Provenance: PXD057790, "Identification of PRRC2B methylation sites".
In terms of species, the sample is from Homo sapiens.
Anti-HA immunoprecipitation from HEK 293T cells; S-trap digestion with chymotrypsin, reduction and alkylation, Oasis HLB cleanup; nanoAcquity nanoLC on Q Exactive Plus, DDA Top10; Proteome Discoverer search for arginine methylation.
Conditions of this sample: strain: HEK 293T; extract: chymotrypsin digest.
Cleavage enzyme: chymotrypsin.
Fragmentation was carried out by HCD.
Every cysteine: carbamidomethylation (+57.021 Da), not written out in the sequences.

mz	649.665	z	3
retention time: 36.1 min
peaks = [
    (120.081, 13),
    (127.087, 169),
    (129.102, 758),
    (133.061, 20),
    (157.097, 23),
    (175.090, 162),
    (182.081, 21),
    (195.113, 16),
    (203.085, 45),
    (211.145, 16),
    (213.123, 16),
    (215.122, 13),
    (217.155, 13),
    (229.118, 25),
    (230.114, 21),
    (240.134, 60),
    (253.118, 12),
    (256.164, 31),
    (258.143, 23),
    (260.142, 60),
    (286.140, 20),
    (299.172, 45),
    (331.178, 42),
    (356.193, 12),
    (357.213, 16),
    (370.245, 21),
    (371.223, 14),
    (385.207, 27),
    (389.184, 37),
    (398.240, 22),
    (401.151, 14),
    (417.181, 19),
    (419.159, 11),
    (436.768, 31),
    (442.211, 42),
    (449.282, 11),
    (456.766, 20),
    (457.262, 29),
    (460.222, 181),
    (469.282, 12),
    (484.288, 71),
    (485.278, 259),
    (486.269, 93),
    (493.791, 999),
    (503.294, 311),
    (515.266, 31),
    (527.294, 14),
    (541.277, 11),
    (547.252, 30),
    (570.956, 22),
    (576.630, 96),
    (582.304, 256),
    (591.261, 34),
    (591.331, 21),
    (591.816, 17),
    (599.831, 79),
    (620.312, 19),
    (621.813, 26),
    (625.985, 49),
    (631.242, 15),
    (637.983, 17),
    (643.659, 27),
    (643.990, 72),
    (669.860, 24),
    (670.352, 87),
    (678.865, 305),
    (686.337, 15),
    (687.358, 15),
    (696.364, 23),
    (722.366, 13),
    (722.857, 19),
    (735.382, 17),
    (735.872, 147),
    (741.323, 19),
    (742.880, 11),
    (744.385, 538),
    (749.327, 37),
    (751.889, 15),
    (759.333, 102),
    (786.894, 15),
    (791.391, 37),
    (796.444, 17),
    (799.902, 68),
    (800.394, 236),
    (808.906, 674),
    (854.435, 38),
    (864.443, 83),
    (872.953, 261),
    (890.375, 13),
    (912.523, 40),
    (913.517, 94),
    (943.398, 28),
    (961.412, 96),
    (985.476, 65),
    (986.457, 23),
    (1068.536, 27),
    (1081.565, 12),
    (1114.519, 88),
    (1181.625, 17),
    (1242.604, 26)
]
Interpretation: AMKEMGTPDVRIDTRLN, 99%
PTMs: none
Formula: C80H139N25O27S2
Monoisotopic mass: 1945.9714 Da
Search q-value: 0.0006
Precursor neutral mass: 1945.973 Da
Marked peaks: 133.061 = y1, 175.090 = a2, 203.085 = b2, 229.118 = y2-NH3, 240.134 = KE-H2O internal, 258.143 = KE internal, 260.142 = MK internal, 331.178 = b3, 389.184 = MKE internal, 419.159 = EMGT internal, 442.211 = b4-H2O, 460.222 = b4, 484.288 = DVRI internal, 485.278 = y4-H2O, 486.269 = y4-NH3, 493.791 = y8(2+), 503.294 = y4, 582.304 = y15(3+), 591.261 = b5, 599.831 = y10(2+), 625.985 = y16(3+), 643.659 = prec-H2O(3+), 643.990 = prec-NH3(3+), 669.860 = y12-H2O(2+), 670.352 = y12-NH3(2+), 678.865 = y12(2+), 696.364 = PDVRID internal, 735.382 = y13-H2O(2+), 735.872 = y13-NH3(2+), 744.385 = y13(2+), 749.327 = b7, 799.902 = y14-H2O(2+), 800.394 = y14-NH3(2+), 808.906 = y14(2+), 864.443 = y15-NH3(2+), 872.953 = y15(2+), 943.398 = b9-H2O, 961.412 = b9, 1181.625 = y10-NH3